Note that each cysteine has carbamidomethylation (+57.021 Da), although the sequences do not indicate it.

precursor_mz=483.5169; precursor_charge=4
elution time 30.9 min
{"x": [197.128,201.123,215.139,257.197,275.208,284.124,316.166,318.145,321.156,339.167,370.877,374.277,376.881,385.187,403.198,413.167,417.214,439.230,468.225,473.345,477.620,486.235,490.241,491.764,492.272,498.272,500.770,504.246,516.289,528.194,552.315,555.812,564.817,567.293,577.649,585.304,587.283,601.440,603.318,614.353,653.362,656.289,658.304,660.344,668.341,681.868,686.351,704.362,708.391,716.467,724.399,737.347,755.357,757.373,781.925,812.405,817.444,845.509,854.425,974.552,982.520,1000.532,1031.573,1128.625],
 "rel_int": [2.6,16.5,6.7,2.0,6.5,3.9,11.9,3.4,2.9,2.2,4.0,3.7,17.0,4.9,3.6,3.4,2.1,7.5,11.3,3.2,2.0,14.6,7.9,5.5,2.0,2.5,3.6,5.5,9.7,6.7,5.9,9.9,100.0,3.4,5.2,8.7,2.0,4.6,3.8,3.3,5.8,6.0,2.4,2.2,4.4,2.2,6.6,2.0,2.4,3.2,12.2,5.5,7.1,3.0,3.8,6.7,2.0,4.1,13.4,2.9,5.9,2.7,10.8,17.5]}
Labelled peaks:
- int VP, 197.128
- b2, 201.123
- y2-H2O, 257.197
- y2, 275.208
- int PGE, 284.124
- int PAF, 316.166
- y3, 374.277
- y10^3+, 376.881
- int PAFS, 403.198
- int PGEE, 413.167
- y4, 473.345
- b5-H2O, 498.272
- int PAFST, 504.246
- int PGEED, 528.194
- y10-H2O^2+, 555.812
- y10^2+, 564.817
- y16^3+, 577.649
- b6-H2O, 585.304
- y5, 601.440
- b6, 603.318
- y11^2+, 614.353
- int PGEEDK, 656.289
- b7-H2O, 686.351
- b7, 704.362
- y13^2+, 708.391
- y6, 716.467
- y14^2+, 781.925
- y15^2+, 817.444
- y7, 845.509
- y8, 974.552
- y9, 1031.573
- y10, 1128.625
Call: TVPAFSTVPGEEDKVVKK
Reliability: 0.99
Formula: C87H143N21O28; Calculated mass: 1930.0411 Da; Intensity explained: 62%; Bond coverage: 15 of 17; Protein's organism: Chaetomium thermophilum; Observed mass: 1930.038 Da; Residues the ladder does not order: T1-V2

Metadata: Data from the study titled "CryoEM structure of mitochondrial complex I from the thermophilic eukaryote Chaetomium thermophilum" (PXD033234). The material is from Thermochaetoides thermophila. Conditions of this sample: material: purified mitochondrial complex I. Protease: trypsin. Precursors were fragmented using HCD; instrument: Orbitrap Fusion Lumos.